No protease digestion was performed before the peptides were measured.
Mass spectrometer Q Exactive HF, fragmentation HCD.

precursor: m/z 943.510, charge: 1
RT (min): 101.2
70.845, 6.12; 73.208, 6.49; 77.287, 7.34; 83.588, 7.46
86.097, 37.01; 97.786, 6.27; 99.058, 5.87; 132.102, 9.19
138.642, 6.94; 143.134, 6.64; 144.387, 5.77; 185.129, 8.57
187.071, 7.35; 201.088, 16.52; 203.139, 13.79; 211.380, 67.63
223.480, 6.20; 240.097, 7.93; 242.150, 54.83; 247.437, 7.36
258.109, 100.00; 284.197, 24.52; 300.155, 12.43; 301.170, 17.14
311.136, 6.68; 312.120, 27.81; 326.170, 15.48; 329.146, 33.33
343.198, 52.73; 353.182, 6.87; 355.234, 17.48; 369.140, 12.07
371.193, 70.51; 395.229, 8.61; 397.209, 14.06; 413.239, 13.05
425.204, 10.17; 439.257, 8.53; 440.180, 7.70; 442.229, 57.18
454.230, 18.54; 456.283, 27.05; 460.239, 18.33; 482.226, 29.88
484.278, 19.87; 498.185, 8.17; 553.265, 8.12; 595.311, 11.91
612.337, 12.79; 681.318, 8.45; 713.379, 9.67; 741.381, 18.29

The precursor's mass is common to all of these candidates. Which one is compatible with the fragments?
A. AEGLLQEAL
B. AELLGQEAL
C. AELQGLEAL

Pick A, AEGLLQEAL. Ion matches (b and y): 9 for A, 7 for B and 6 for C.

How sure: 98%
Assignments:
258.109 → b3
371.193 → b4
442.229 → y4-H2O
343.198 → a4
86.097 → imm L/I
329.146 → QEA internal
456.283 → a5
284.197 → GLL internal
484.278 → b5
460.239 → y4
741.381 → b7
355.234 → LLQ internal
201.088 → b2
203.139 → y2
413.239 → EGLL internal
612.337 → b6
300.155 → EGL internal
595.311 → b6-NH3
713.379 → a7
132.102 → y1
185.129 → y2-H2O
353.182 → b4-H2O
311.136 → QEA-H2O internal